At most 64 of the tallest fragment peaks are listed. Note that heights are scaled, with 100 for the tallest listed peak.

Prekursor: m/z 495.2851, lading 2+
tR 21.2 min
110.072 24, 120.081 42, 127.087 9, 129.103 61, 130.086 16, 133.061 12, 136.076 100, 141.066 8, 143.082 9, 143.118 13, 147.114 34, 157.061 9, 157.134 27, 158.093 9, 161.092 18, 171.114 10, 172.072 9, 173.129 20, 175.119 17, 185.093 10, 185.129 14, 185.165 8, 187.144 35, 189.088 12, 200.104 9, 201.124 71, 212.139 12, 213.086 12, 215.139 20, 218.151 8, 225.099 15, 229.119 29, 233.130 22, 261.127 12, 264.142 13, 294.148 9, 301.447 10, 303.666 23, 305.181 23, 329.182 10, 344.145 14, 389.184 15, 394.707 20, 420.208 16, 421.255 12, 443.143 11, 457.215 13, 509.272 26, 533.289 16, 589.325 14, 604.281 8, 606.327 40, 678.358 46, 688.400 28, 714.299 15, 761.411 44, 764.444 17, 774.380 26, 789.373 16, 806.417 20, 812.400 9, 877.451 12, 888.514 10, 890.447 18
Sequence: TSIVNSLQK (confidence 90%)
Mods: none | Chemical formula: C42H76N12O15 | Mass error: +0.3 ppm | Bond coverage: 5 of 8 | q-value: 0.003
Fragment ions: y1 (147.114) | y5 (589.325) | y6 (688.400) | y8 (888.514) | b2 (189.088) | y1-H2O (129.103) | y1-NH3 (130.086) | a2 (161.092)

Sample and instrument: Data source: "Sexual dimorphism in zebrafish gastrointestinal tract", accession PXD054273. Sample source (organism): Danio rerio. Proteolysis was carried out with trypsin. Note that the data were acquired on Q Exactive HF with HCD fragmentation.